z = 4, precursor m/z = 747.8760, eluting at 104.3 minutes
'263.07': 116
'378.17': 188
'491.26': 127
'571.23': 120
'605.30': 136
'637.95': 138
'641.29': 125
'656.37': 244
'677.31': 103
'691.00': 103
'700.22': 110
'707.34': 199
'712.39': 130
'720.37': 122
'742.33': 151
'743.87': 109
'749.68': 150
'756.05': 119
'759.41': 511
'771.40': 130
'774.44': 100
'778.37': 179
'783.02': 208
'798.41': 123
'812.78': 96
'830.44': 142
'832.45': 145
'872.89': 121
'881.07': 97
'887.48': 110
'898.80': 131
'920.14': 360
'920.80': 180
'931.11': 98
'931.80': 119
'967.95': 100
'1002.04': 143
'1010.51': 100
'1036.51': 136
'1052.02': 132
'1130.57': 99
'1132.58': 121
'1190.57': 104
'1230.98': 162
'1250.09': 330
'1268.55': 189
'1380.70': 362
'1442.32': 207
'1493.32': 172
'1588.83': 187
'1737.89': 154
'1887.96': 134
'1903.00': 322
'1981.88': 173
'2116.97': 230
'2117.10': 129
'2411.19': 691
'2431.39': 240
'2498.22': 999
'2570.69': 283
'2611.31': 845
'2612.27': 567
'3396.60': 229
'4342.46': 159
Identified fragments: y6 (656.37), y7 (771.40), y13++ (759.41), y14 (1588.83), y15++ (830.44), y18++ (1002.04), y19 (2117.10), y20++ (1132.58), y21 (2411.19), y22 (2498.22), y23 (2611.31), y24+++ (920.14), b3 (378.17), b20+++ (778.37), y9-NH3 (1010.51), b6-H2O (707.34), b18-H2O++ (1036.51), int(FTKN) (491.26)
Suggested sequence: TEFLSFM[+15.9949]NTELAAFTKNQKDPGVLDR
Estimated probability: 90%
Other contenders: none in contention
Modifications: oxidation on M7; Calculated monoisotopic mass: 2987.4699 Da; Precursor error: +1.7 ppm; Intensity explained: 42%; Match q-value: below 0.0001; Residues whose order the peaks leave open: T1-E2, T9-L11, F14-K19, P21-R26

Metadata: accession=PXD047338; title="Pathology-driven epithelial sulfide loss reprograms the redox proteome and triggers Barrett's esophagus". Source organism: Homo sapiens. Conditions of this sample: material: esophageal biopsy. Protein cleavage by trypsin. The mass spectrometer used for acquisition was timsTOF Pro 2.